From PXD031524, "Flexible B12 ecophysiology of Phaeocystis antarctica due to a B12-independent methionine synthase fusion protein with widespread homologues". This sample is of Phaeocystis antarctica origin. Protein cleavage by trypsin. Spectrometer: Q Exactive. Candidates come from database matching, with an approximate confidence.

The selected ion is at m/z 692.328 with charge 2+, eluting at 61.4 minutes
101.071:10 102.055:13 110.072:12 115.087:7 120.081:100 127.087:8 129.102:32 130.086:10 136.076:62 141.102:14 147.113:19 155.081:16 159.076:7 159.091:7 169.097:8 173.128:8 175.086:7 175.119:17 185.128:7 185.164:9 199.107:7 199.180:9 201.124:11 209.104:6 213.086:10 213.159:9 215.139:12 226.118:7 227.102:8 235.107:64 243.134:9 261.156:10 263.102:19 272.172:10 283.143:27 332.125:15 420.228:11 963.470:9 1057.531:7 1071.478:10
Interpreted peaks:
147.113	y1 +K
261.156	y2 +N
963.470	y8
263.102	b2 +DF
129.102	y1-H2O
130.086	y1-NH3
332.125	b3-H2O
235.107	a2
102.055	imm(E)
120.081	imm(F)
Shortlist:
1. DFSAEELM[Oxidation]ALNK | highly likely, 90%
Mods: oxidation on M8; Monoisotopic mass: 1382.6388 Da; Explained intensity: 45%; Bond coverage: 4 of 11; From protein: 1-deoxy-D-xylulose 5-phosphate reductoisomerase, apicoplastic (PANT1444_LOCUS19173, A0A7S0I114); Taxon: Phaeocystis antarctica; Neutral mass: 1382.641 Da; Order not shown by the fragments: D1-F2, S3-A4, E5-L10